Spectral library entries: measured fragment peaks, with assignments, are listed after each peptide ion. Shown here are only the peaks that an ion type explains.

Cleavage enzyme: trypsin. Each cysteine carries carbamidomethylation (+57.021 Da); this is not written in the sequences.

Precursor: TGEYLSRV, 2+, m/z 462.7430
<pre>
72.081   419 (imm(V))
74.061   264 (a_1)
84.045   79 (imm(E-H2O))
86.097   999 (imm(L/I))
102.055   175 (imm(E))
131.081   126 (a_2)
136.076   305 (imm(Y))
159.076   423 (b_2)
288.118   169 (b_3)
361.217   197 (y_3)
474.303   257 (y_4)
637.367   289 (y_5)
766.406   63 (y_6)
</pre>
Probability: 0.98